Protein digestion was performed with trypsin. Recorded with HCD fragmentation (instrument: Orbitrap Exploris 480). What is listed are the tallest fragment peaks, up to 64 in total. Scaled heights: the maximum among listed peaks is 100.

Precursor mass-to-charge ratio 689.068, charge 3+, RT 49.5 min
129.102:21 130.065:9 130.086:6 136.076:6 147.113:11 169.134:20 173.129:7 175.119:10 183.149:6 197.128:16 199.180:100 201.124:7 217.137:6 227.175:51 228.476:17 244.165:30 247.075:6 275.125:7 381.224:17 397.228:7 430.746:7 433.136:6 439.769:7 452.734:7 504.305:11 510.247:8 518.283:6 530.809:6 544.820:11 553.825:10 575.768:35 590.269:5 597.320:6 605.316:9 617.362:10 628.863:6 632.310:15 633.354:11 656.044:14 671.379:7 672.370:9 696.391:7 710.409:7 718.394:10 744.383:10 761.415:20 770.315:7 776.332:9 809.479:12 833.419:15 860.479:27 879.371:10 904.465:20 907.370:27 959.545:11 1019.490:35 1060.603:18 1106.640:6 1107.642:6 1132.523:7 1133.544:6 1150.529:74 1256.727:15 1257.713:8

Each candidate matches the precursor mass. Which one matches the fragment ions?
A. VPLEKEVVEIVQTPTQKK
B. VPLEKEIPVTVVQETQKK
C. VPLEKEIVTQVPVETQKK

B = VPLEKEIPVTVVQETQKK.

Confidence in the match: confident
Marked peaks:
* 860.479 = y7
* 129.102 = y1-H2O
* 169.134 = a2
* 761.415 = y6
* 1060.603 = y9
* 197.128 = b2
* 1256.727 = y11
* 656.044 = y17³⁺
* 809.479 = b7
* 633.354 = y5
* 959.545 = y8
* 147.113 = y1
* 504.305 = y4
* 544.820 = b10-H2O²⁺
* 744.383 = y6-NH3
* 553.825 = b10²⁺
* 430.746 = y7²⁺
* 710.409 = int PLEKEI
* 696.391 = b6
* 130.086 = y1-NH3
* 530.809 = y9²⁺
* 597.320 = int PLEKE
* 628.863 = y11²⁺
* 1107.642 = b10 iso1
* 1106.640 = b10